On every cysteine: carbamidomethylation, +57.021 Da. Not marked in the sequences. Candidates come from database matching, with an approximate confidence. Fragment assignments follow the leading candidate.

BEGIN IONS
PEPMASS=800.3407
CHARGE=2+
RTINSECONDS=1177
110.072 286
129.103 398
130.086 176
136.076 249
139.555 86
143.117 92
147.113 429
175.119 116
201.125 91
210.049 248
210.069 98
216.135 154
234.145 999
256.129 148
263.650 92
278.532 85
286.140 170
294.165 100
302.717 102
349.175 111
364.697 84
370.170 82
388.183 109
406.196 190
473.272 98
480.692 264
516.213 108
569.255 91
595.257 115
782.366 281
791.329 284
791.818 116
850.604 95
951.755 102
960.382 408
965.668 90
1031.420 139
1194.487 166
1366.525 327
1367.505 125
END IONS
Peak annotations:
- y2, 234.15
- y1, 147.11
- b8, 960.38
- y1-H2O, 129.10
- b12, 1366.53
- imm(H), 110.07
- precursor-H2O 2+, 791.33
- b8 2+, 480.69
- imm(Y), 136.08
- y4, 406.20
- y1-NH3, 130.09
- b10, 1194.49
- y2-H2O, 216.14
- b9, 1031.42
- precursor-NH3 2+, 791.82
- b5, 595.26
- y3, 349.18
- y4-H2O, 388.18
- b9 2+, 516.21
- b2, 294.17
- y5, 569.26
Putative IDs:
1. HRDGESYDAYGN[+0.9840]SK [0.99]
Modifications: deamidation on N12 | Chemical formula: C66H94N20O27 | Monoisotopic mass: 1598.6597 Da | Backbone bonds with an ion: 8 of 13 | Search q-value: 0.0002 | Source protein: SXP/RAL-2 family protein Ani s 5-like cation-binding domain-containing protein (srlf-7, Q18577) | Protein positions: 229-242 | Organism: Caenorhabditis elegans | Neutral mass: 1598.667 Da | Order not fixed by the main ion series: H1-R2, D3-E5, S6-D8

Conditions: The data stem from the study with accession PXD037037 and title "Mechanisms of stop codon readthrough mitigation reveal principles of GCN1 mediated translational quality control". Organisms in this study: Caenorhabditis elegans and Homo sapiens. Proteolysis was carried out with trypsin. Fragmentation: HCD; instrument: Q Exactive HF.